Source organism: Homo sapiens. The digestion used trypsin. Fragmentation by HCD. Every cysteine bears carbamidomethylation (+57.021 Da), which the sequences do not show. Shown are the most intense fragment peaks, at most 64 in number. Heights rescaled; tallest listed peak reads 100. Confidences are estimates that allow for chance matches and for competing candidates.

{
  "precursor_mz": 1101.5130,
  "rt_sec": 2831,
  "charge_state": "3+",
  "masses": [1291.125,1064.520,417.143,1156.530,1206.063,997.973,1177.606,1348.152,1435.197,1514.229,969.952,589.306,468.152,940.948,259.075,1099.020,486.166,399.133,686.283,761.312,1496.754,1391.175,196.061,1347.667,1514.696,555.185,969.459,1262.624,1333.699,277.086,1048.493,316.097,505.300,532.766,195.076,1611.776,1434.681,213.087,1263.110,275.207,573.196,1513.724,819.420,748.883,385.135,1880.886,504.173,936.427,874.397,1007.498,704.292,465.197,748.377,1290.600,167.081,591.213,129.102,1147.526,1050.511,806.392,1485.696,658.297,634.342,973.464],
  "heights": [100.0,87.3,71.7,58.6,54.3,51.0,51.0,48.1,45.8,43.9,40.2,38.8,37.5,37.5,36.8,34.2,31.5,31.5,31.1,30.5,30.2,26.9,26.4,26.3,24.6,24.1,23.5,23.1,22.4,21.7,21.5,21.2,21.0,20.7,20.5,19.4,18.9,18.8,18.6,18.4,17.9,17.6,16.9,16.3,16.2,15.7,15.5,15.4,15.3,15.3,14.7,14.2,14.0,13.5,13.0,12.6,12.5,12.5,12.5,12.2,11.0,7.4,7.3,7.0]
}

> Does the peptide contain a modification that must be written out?
Yes. Mods: oxidation on M2.

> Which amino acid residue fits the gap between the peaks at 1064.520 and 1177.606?
Difference 113.086, in line with leucine or isoleucine (L/I) (residue mass 113.084).

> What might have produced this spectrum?
1. EM[Oxidation]GTSSLGLVDTTGGPGDDYGVLGSTANETEKK: near certain, 99%

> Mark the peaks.
129.102 y(1)-18; 213.087 b(2)-64; 259.075 b(2)-18; 275.207 y(2); 277.086 b(2); 316.097 b(3)-18; 385.135 internal-PGDD; 417.143 b(4)-18; 504.173 b(5)-18; 505.300 y(4); 532.766 y(10)^2+; 589.306 y(11)^2+; 591.213 b(6)-18; 634.342 y(5); 704.292 b(7)-18; 748.377 y(6); 748.883 y(14)^2+; 761.312 b(8)-18; 806.392 y(15)^2+; 819.420 y(7); 874.397 b(9)-18; 940.948 y(18)^2+; 969.459 y(19)^2+; 969.952 y(19)^2+ isotope; 973.464 b(10)-18; 997.973 y(20)^2+; 1007.498 y(9); 1048.493 y(21)^2+; 1064.520 y(10); 1099.020 y(22)^2+; 1147.526 y(23)-18^2+; 1156.530 y(23)^2+; 1177.606 y(11); 1206.063 y(24)^2+; 1290.600 b(13)-18; 1291.125 y(26)^2+; 1333.699 y(13); 1347.667 y(27)^2+; 1391.175 y(28)^2+; 1434.681 y(29)^2+; 1496.754 y(14); 1513.724 y(31)^2+; 1514.229 y(31)^2+ isotope; 1611.776 y(15); 1880.886 y(18)

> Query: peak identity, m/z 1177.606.
Ion: y(11). m/z: 1177.606. Corresponds to the last 11 residues (LGSTANETEKK), charge 1+.

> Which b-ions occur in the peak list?
b2.

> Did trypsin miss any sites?
Yes, 1: after K32.